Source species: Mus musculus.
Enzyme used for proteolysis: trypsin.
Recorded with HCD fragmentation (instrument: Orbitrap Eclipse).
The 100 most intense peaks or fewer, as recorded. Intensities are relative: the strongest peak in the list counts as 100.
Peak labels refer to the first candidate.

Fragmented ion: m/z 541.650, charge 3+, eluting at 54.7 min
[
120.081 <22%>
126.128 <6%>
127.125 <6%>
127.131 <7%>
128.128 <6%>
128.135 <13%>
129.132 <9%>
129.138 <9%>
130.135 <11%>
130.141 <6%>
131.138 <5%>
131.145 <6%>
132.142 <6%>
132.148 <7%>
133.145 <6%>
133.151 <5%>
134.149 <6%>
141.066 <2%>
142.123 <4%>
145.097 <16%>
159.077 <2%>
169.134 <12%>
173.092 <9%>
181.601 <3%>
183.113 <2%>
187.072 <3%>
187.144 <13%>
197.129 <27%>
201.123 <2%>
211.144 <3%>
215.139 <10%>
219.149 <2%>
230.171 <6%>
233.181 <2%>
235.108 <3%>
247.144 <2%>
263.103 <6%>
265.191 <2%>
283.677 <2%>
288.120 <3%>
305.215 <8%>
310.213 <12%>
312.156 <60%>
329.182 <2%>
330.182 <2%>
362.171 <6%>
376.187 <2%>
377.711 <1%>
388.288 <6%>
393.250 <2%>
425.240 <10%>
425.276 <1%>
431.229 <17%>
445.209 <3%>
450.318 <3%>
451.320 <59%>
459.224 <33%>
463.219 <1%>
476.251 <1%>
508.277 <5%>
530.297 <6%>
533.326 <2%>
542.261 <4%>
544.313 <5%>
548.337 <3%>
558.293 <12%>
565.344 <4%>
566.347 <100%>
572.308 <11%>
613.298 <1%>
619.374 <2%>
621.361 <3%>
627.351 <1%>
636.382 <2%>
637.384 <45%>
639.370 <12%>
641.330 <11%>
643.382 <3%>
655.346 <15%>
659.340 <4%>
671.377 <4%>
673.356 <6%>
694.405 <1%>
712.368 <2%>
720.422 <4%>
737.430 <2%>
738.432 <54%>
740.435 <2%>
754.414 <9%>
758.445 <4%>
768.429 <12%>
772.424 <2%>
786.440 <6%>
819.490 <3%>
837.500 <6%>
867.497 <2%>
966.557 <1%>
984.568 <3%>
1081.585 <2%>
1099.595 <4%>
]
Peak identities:
451.320 → y1
566.347 → y2
283.677 → y2++
637.384 → y3
738.432 → y4
837.500 → y5
984.568 → y6
1099.595 → y7
215.139 → b2
425.276 → b4
639.370 → b6
786.440 → b7
548.337 → y2-H2O
619.374 → y3-H2O
720.422 → y4-H2O
819.490 → y5-H2O
966.557 → y6-H2O
1081.585 → y7-H2O
197.129 → b2-H2O
310.213 → b3-H2O
621.361 → b6-H2O
768.429 → b7-H2O
867.497 → b8-H2O
187.144 → a2
758.445 → a7
145.097 → internal TA-CO
159.077 → internal AD-CO
173.092 → internal TA
183.113 → internal VT-H2O
187.072 → internal AD
201.123 → internal VT
211.144 → internal LP
219.149 → internal FV-CO
235.108 → internal DF-CO
247.144 → internal FV
263.103 → internal DF
288.120 → internal TAD
312.156 → internal PVD
362.171 → internal VDF
425.240 → internal LPVD
459.224 → internal PVDF
463.219 → internal DFVT
558.293 → internal PVDFV
659.340 → internal PVDFVT
120.081 → F immonium
305.215 → whole tag
126.128 → reporter ion
127.125 → reporter ion
127.131 → reporter ion
128.128 → reporter ion
128.135 → reporter ion
129.132 → reporter ion
129.138 → reporter ion
130.135 → reporter ion
130.141 → reporter ion
131.138 → reporter ion
131.145 → reporter ion
132.142 → reporter ion
132.148 → reporter ion
133.145 → reporter ion
133.151 → reporter ion
134.149 → reporter ion
Likeliest peptide: ITLPVDFVTADK[TMTpro]
Confidence: almost certain, 98%
Formula: C69[13C]7H124N14[15N]2O22
Matched intensity: 81%
Bond coverage: 9 of 11
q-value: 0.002
Source protein: Phosphoglycerate kinase 1 (Pgk1, P09411)
Protein positions: 280-291
Taxon: Mus musculus